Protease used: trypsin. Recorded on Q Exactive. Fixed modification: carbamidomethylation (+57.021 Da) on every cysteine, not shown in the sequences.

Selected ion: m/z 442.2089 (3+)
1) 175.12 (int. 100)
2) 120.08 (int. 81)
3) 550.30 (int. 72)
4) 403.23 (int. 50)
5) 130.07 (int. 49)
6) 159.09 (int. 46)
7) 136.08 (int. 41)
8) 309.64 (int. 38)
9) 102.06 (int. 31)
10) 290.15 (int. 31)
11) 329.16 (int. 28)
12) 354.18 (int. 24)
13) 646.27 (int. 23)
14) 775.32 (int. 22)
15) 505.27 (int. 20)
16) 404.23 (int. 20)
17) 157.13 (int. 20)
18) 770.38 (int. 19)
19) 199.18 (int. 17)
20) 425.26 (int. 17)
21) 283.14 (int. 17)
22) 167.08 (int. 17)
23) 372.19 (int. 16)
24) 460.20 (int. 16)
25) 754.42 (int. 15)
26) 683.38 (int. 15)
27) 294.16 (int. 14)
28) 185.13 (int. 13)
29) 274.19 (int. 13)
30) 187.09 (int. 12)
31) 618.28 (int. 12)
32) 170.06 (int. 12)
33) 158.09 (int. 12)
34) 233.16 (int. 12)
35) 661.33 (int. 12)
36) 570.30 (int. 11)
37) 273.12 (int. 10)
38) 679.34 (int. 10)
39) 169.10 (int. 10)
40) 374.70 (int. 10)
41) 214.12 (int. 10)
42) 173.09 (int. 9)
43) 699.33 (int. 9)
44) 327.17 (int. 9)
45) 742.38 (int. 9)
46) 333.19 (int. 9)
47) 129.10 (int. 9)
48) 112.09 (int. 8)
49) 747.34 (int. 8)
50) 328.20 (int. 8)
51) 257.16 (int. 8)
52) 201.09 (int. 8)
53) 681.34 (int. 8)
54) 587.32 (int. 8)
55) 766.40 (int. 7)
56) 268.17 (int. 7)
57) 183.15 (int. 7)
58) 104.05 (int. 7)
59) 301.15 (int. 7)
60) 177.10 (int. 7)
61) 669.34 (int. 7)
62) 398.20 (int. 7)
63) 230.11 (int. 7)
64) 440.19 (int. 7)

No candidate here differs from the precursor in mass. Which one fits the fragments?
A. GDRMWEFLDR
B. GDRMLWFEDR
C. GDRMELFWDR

GDRMWEFLDR, listed as A. For the b and y ions, the match counts are 9 for A, 4 for B and 4 for C.

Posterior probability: 99%
Labelled peaks: immonium E 102.06, immonium M 104.05, immonium R-NH3 112.09, immonium F 120.08, y1-NH3 158.09, immonium W 159.09, y1 175.12, y2-NH3 273.12, y2 290.15, b3 329.16, y3 403.23, b4 460.20, y4 550.30, a5 618.28, b5 646.27, y5-H2O 661.33, y5 679.34, b6 775.32